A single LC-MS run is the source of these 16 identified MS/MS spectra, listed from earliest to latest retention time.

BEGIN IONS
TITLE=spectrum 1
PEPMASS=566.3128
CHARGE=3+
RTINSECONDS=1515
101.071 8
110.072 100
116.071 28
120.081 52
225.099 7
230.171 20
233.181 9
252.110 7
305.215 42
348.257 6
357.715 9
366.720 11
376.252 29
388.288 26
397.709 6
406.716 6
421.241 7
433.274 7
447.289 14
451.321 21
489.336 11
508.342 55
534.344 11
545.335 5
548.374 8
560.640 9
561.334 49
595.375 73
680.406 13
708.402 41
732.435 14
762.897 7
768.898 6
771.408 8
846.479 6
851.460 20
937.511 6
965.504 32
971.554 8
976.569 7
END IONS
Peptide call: (tmtpro)-AANFE(me)NHSGK(tmtpro)
Assignment confidence: 90%
Bonds covered: 9 of 9
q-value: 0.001
Order not fixed by the main ion series: none
What each peak is:
  110.072 H immonium
  120.081 F immonium
  225.099 internal HS
  252.110 internal NH
  305.215 whole tag
  348.257 a1
  357.715 y4-H2O²⁺
  366.720 y4²⁺
  376.252 b1
  447.289 b2
  451.321 y1
  508.342 y2
  560.640 precursor-NH3³⁺
  561.334 b3
  595.375 y3
  680.406 a4
  708.402 b4
  732.435 y4
  846.479 y5
  851.460 b5
  937.511 a6
  965.504 b6

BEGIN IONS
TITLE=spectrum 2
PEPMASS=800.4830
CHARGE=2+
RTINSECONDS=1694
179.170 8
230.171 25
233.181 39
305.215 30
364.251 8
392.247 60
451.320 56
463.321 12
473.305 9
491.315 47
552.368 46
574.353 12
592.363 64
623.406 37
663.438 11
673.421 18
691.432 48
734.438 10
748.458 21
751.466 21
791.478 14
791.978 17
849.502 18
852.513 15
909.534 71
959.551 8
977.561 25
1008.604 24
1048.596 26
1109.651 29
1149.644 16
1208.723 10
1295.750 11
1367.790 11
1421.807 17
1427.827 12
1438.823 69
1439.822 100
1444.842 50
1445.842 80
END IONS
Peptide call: (tmtpro)-SVTVGTQATK(tmtpro)
Assignment confidence: 99%
Bonds covered: 9 of 9
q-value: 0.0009
Order not fixed by the main ion series: none
What each peak is:
  305.215 whole tag
  364.251 a1
  392.247 b1
  451.320 y1
  463.321 a2
  473.305 b2-H2O
  491.315 b2
  552.368 y2
  574.353 b3-H2O
  592.363 b3
  623.406 y3
  663.438 a4
  673.421 b4-H2O
  691.432 b4
  734.438 y4-NH3
  748.458 b5
  751.466 y4
  791.478 precursor-H2O²⁺
  791.978 precursor-H2O²⁺ isotope
  849.502 b6
  852.513 y5
  909.534 y6
  959.551 b7-H2O
  977.561 b7
  1008.604 y7
  1048.596 b8
  1109.651 y8
  1149.644 b9
  1208.723 y9

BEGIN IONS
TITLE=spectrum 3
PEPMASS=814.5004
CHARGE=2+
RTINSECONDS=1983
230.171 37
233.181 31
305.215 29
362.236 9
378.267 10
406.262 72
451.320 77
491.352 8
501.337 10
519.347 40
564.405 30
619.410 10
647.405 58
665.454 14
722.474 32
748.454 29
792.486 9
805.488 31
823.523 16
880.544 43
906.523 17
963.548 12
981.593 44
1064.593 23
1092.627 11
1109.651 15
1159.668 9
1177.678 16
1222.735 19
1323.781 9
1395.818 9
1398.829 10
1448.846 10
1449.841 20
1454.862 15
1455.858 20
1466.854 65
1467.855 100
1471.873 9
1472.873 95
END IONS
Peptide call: (tmtpro)-TLQTGTGTLK(tmtpro)
Assignment confidence: 99%
Bonds covered: 9 of 9
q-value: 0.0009
Order not fixed by the main ion series: none
What each peak is:
  305.215 whole tag
  378.267 a1
  406.262 b1
  451.320 y1
  491.352 a2
  501.337 b2-H2O
  519.347 b2
  564.405 y2
  619.410 a3
  647.405 b3
  665.454 y3
  722.474 y4
  748.454 b4
  823.523 y5
  880.544 y6
  906.523 b6
  963.548 b7
  981.593 y7
  1064.593 b8
  1092.627 y8-NH3
  1109.651 y8
  1159.668 b9-H2O
  1177.678 b9
  1222.735 y9

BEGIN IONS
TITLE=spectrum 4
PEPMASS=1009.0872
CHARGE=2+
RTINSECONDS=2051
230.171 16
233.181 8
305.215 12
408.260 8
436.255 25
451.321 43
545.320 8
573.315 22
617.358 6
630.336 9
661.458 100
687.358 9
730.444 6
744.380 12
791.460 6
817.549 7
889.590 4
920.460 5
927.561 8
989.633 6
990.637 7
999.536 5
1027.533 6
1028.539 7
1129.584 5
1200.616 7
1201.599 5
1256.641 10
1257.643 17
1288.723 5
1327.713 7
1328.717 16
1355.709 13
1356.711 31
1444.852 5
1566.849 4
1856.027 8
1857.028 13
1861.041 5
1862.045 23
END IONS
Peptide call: (tmtpro)-MHGGGPSVTAGVPLK(tmtpro) via the M+1 peak
Assignment confidence: 99%
Bonds covered: 10 of 14
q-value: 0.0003
Order not fixed by the main ion series: P6-V8, T9-A10, P13-L14
What each peak is:
  305.215 whole tag
  408.260 a1
  436.255 b1
  451.321 y1
  545.320 a2
  573.315 b2
  630.336 b3
  661.458 y3
  687.358 b4
  744.380 b5
  817.549 y5
  989.633 y7
  990.637 y7 isotope
  999.536 a8
  1027.533 b8
  1028.539 b8 isotope
  1256.641 b11
  1257.643 b11 isotope
  1327.713 a12
  1328.717 a12 isotope
  1355.709 b12
  1356.711 b12 isotope

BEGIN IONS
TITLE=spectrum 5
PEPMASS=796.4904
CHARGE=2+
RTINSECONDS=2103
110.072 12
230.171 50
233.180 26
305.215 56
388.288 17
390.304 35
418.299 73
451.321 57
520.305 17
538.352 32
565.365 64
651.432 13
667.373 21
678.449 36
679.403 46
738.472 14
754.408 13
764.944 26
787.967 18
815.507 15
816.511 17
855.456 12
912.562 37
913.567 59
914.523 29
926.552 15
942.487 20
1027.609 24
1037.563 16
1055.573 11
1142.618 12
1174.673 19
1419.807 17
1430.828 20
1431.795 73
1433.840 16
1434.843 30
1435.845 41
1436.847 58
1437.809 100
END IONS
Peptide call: (tmtpro)-IFNPHLNK(tmtpro) via the M+1 peak
Assignment confidence: 99%
Bonds covered: 6 of 7
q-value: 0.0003
Order not fixed by the main ion series: L6-N7
What each peak is:
  110.072 H immonium
  305.215 whole tag
  390.304 a1
  418.299 b1
  451.321 y1
  565.365 b2
  678.449 y3
  679.403 b3
  815.507 y4
  816.511 y4 isotope
  912.562 y5
  913.567 y5 isotope

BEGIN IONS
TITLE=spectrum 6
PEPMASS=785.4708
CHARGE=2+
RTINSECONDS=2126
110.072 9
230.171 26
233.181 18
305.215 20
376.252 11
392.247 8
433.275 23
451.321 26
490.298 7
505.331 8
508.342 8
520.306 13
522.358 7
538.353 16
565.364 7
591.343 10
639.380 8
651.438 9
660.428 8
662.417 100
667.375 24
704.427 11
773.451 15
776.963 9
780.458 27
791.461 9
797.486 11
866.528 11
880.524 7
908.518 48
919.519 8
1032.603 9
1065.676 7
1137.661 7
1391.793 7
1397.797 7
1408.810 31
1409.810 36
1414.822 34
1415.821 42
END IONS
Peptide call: (tmtpro)-ANTLSQLSK(tmtpro)
Assignment confidence: 90%
Bonds covered: 8 of 8
Order not fixed by the main ion series: none
What each peak is:
  305.215 whole tag
  376.252 b1
  451.321 y1
  490.298 b2
  538.353 y2
  591.343 b3
  651.438 y3
  704.427 b4
  773.451 b5-H2O
  776.963 precursor-NH3²⁺
  791.461 b5
  866.528 y5
  919.519 b6
  1032.603 b7

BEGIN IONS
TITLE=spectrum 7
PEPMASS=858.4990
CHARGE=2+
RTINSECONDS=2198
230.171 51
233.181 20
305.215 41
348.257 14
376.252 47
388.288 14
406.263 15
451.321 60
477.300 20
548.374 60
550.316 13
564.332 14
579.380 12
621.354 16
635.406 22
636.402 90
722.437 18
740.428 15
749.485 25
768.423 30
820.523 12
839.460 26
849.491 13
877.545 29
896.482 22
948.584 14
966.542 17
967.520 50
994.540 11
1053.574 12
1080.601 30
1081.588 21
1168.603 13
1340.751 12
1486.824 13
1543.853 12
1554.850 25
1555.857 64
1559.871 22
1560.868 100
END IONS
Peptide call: (tmtpro)-ATSGFAGAIGQK(tmtpro)
Assignment confidence: 99%
Bonds covered: 11 of 11
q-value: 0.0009
Order not fixed by the main ion series: none
What each peak is:
  305.215 whole tag
  348.257 a1
  376.252 b1
  451.321 y1
  477.300 b2
  564.332 b3
  579.380 y2
  621.354 b4
  636.402 y3
  740.428 a5
  749.485 y4
  768.423 b5
  820.523 y5
  839.460 b6
  849.491 precursor-H2O²⁺
  877.545 y6
  896.482 b7
  948.584 y7
  967.520 b8
  1080.601 b9
  1340.751 y11

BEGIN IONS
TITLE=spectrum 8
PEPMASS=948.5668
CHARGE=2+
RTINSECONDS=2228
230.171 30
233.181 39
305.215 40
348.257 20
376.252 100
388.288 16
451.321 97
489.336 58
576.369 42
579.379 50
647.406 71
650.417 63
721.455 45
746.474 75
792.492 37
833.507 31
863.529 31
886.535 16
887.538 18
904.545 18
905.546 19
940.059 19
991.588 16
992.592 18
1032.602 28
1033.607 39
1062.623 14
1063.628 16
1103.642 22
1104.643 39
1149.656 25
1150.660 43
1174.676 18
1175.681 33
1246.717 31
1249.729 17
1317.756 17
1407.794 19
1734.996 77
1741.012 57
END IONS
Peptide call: (tmtpro)-ALSAVSAQAAAAQK(tmtpro) via the M+1 peak
Assignment confidence: 99%
Bonds covered: 13 of 13
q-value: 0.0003
Order not fixed by the main ion series: none
What each peak is:
  305.215 whole tag
  348.257 a1
  376.252 b1
  451.321 y1
  489.336 b2
  576.369 b3
  579.379 y2
  647.406 b4
  650.417 y3
  721.455 y4
  746.474 b5
  792.492 y5
  833.507 b6
  863.529 y6
  886.535 b7-H2O
  887.538 b7-H2O isotope
  904.545 b7
  905.546 b7 isotope
  991.588 y7
  992.592 y7 isotope
  1032.602 b8
  1033.607 b8 isotope
  1062.623 y8
  1063.628 y8 isotope
  1103.642 b9
  1104.643 b9 isotope
  1149.656 y9
  1150.660 y9 isotope
  1174.676 b10
  1175.681 b10 isotope

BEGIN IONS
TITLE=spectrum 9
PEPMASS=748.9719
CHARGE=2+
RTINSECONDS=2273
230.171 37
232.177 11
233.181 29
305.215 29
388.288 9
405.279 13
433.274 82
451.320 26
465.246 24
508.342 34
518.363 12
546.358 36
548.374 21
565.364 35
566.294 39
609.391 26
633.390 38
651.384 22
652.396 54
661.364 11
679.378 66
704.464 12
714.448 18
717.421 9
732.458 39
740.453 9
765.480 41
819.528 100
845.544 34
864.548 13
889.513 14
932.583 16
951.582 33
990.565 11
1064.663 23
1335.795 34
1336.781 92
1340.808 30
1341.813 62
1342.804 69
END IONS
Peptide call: (tmtpro)-QISVLSGGK(tmtpro)
Assignment confidence: 99%
Bonds covered: 8 of 8
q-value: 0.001
Order not fixed by the main ion series: none
What each peak is:
  305.215 whole tag
  405.279 a1
  433.274 b1
  451.320 y1
  508.342 y2
  518.363 a2
  546.358 b2
  565.364 y3
  633.390 b3
  652.396 y4
  704.464 a4
  714.448 b4-H2O
  732.458 b4
  740.453 precursor-NH3²⁺
  765.480 y5
  845.544 b5
  864.548 y6
  932.583 b6
  951.582 y7
  1064.663 y8

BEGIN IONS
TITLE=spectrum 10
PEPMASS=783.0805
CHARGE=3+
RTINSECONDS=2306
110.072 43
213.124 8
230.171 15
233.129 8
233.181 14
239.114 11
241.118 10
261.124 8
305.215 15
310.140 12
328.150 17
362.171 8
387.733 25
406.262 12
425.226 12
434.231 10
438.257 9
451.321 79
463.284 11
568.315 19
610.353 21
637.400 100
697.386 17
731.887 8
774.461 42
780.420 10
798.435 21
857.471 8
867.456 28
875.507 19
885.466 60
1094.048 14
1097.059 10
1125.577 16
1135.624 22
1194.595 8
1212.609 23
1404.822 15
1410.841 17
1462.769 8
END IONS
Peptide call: (tmtpro)-TGFSTSPE(me)SPYTHWK(tmtpro)
Assignment confidence: 90%
Bonds covered: 12 of 14
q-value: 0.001
Order not fixed by the main ion series: P7-E8, P10-Y11
What each peak is:
  110.072 H immonium
  213.124 internal PE(me)-CO
  233.129 internal PY-CO
  239.114 internal TH
  241.118 internal PE(me)
  261.124 internal PY
  305.215 whole tag
  310.140 internal SPE(me)-H2O
  328.150 internal SPE(me)
  362.171 internal PYT
  387.733 y3²⁺
  406.262 b1
  438.257 y4²⁺
  451.321 y1
  463.284 b2
  568.315 y6²⁺
  610.353 b3
  637.400 y2
  697.386 b4
  731.887 y9²⁺
  774.461 y3
  780.420 b5-H2O
  798.435 b5
  857.471 a6
  867.456 b6-H2O
  875.507 y4
  885.466 b6
  1125.577 b8
  1135.624 y6
  1194.595 b9-H2O
  1212.609 b9
  1462.769 y9

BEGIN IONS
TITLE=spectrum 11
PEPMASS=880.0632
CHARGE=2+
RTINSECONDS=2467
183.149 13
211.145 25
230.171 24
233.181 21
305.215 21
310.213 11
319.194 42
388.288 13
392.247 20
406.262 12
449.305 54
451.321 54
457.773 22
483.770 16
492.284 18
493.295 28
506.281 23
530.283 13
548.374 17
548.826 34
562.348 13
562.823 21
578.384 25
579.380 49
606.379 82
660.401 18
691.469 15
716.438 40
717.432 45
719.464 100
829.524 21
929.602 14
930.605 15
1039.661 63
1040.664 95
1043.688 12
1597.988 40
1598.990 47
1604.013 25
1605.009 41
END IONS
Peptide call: (tmtpro)-STLIPILHQK(tmtpro) via the M+1 peak
Assignment confidence: 99%
Bonds covered: 8 of 9
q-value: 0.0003
Order not fixed by the main ion series: P5-I6
What each peak is:
  183.149 internal IP-CO
  211.145 internal IP
  305.215 whole tag
  392.247 b1
  451.321 y1
  493.295 b2
  562.348 y2-NH3
  578.384 a3
  579.380 y2
  606.379 b3
  691.469 a4
  716.438 y3
  719.464 b4
  829.524 y4
  929.602 b6
  930.605 b6 isotope
  1039.661 y6
  1040.664 y6 isotope

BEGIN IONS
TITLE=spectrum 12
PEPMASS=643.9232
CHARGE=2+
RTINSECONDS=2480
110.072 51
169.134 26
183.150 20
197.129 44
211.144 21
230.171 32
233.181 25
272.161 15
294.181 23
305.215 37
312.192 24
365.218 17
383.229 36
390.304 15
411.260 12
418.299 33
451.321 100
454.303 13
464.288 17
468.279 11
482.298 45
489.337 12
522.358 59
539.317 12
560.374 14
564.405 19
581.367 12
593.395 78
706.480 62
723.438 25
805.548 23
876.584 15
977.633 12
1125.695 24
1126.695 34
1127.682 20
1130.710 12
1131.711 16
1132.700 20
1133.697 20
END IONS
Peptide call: VPITAVIAAK(tmtpro)
Assignment confidence: 99%
Bonds covered: 8 of 9
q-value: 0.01
Order not fixed by the main ion series: V1-P2
What each peak is:
  169.134 a2
  183.150 internal PI-CO
  197.129 b2
  211.144 internal PI
  272.161 internal TAV
  294.181 internal PIT-H2O
  305.215 whole tag
  312.192 internal PIT
  383.229 internal PITA
  411.260 b4
  451.321 y1
  454.303 a5
  464.288 b5-H2O
  482.298 b5
  522.358 y2
  581.367 b6
  593.395 y3
  706.480 y4
  805.548 y5
  876.584 y6
  977.633 y7

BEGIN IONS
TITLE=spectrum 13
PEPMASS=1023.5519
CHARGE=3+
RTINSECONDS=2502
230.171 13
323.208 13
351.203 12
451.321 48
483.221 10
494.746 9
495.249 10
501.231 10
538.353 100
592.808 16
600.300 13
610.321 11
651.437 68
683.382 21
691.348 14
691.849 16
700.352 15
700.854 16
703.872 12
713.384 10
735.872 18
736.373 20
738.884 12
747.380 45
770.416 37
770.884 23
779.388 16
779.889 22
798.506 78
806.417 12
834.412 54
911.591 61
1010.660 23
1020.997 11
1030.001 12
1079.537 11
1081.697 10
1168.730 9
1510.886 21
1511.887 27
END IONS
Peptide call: (tmtpro)-SM(ox)AHSPGPVSQASPGTSSAVLFLSK(tmtpro) via the M+1 peak
Assignment confidence: 99%
Bonds covered: 16 of 24
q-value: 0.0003
Order not fixed by the main ion series: S1-A3, P6-G7, P8-V9, S10-Q11, P14-S17
What each peak is:
  351.203 internal PGPV
  451.321 y1
  494.746 b7²⁺
  495.249 b7²⁺ isotope
  501.231 internal PGTSSA
  538.353 y2
  592.808 b9²⁺
  610.321 b3
  651.437 y3
  683.382 b4-CH4SO
  691.348 b11-H2O²⁺
  691.849 b11-H2O²⁺ isotope
  700.352 b11²⁺
  700.854 b11²⁺ isotope
  735.872 b12²⁺
  736.373 b12²⁺ isotope
  747.380 b4
  770.416 b5-CH4SO
  779.388 b13²⁺
  779.889 b13²⁺ isotope
  798.506 y4
  806.417 a5
  834.412 b5
  911.591 y5
  1010.660 y6
  1081.697 y7
  1168.730 y8
  1510.886 y12
  1511.887 y12 isotope

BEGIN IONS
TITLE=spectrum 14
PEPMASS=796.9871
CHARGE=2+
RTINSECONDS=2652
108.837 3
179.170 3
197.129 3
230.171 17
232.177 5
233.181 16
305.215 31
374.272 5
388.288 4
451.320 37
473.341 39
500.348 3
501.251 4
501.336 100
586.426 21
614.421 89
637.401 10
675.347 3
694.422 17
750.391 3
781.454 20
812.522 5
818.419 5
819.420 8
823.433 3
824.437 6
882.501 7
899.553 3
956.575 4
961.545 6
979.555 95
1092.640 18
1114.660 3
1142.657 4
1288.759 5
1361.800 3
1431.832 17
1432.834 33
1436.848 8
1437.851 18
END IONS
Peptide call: (tmtpro)-PVLPTSGWK(tmtpro)
Assignment confidence: 99%
Bonds covered: 7 of 8
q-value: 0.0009
Order not fixed by the main ion series: P1-V2
What each peak is:
  305.215 whole tag
  374.272 a1
  451.320 y1
  473.341 a2
  501.336 b2
  586.426 a3
  614.421 b3
  637.401 y2
  694.422 y3
  781.454 y4
  812.522 b5
  882.501 y5
  899.553 b6
  956.575 b7
  961.545 y6-H2O
  979.555 y6
  1092.640 y7
  1114.660 a8
  1142.657 b8

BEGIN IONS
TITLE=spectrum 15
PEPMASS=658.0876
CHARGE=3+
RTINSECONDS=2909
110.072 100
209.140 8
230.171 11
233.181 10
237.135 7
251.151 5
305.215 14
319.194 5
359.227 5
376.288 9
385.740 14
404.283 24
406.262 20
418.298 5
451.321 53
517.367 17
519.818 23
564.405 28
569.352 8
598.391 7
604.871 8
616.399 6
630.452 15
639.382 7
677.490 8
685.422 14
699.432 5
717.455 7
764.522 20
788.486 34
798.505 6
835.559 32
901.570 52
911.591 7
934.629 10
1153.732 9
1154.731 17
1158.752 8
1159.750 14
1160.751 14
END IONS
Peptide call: (tmtpro)-TPLTALHVASLIK(tmtpro)
Assignment confidence: 99%
Bonds covered: 11 of 12
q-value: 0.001
Order not fixed by the main ion series: P2-L3
What each peak is:
  110.072 H immonium
  209.140 internal HV-CO
  237.135 internal HV
  251.151 internal LH
  305.215 whole tag
  406.262 b1
  451.321 y1
  519.818 b7²⁺
  564.405 y2
  569.352 b8²⁺
  598.391 b3-H2O
  604.871 b9²⁺
  616.399 b3
  639.382 b10-H2O²⁺
  677.490 y3
  699.432 b4-H2O
  717.455 b4
  764.522 y4
  788.486 b5
  835.559 y5
  901.570 b6
  934.629 y6

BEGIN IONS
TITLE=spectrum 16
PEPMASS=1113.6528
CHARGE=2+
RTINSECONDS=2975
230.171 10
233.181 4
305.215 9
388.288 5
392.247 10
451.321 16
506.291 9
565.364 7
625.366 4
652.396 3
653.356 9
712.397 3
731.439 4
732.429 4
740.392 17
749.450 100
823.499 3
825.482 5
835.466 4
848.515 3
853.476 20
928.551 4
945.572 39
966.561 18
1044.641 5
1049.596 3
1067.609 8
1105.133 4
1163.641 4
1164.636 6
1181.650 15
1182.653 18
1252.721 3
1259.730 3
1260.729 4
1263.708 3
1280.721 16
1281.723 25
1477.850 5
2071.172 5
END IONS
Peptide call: (tmtpro)-SNFSLLTNVPVPSNK(tmtpro) via the M+1 peak
Assignment confidence: 90%
Bonds covered: 14 of 14
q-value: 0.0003
Order not fixed by the main ion series: none
What each peak is:
  305.215 whole tag
  392.247 b1
  451.321 y1
  506.291 b2
  565.364 y2
  625.366 a3
  652.396 y3
  653.356 b3
  712.397 a4
  731.439 y4-H2O
  732.429 y4-NH3
  740.392 b4
  749.450 y4
  825.482 a5
  835.466 b5-H2O
  848.515 y5
  853.476 b5
  928.551 y6-NH3
  945.572 y6
  966.561 b6
  1044.641 y7
  1049.596 b7-H2O
  1067.609 b7
  1163.641 b8-H2O
  1164.636 b8-NH3
  1181.650 b8
  1182.653 b8 isotope
  1252.721 a9
  1259.730 y9
  1260.729 y9 isotope
  1280.721 b9
  1281.723 b9 isotope

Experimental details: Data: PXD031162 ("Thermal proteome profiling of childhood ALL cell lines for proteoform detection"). Taxon: Homo sapiens. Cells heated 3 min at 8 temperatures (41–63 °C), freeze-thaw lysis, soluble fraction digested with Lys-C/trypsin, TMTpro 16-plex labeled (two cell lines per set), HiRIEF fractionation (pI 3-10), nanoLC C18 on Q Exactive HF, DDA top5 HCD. Sample details: material: cells; health: childhood B cell precursor acute lymphoblastic leukemia; extract: soluble protein after heat treatment; fraction: 57. The proteins had been digested by trypsin. Spectra were recorded on Q Exactive HF using HCD fragmentation.